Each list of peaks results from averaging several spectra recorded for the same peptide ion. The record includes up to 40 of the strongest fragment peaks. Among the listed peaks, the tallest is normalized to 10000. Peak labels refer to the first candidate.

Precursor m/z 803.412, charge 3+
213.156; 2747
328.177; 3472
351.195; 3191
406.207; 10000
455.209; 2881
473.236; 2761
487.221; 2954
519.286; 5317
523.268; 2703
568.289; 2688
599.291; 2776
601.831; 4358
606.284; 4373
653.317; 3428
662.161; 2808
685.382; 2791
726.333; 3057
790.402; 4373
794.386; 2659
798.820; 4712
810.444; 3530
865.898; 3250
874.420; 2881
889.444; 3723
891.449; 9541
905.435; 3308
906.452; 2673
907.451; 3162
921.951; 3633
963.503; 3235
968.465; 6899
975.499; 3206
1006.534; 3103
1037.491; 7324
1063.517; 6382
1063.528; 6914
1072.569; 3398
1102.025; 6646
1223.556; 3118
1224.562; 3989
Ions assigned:
m/z 406.207: y4
m/z 891.449: y9
m/z 1063.528: y11
m/z 519.286: y5
m/z 790.402: y8
m/z 1224.562: y12 iso1
m/z 328.177: internal DVL
m/z 1223.556: y12
m/z 874.420: y9-NH3
m/z 599.291: internal PSISDV
m/z 473.236: y10-NH3 2+
m/z 523.268: y11-H2O 2+
Sequence: VFINPSISDVLC(+57.02)TATAEALAMGK, probability 90%
PTMs: carbamidomethylation on C12
Elemental formula: C105H174N26O34S2
Calculated monoisotopic mass: 2407.2127 Da
Matched intensity: 35%
Order not shown by the fragments: V1-L11, T13-A14, A16-A18, A20-K23

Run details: Sample from Zea mays. Fragmentation used: CID.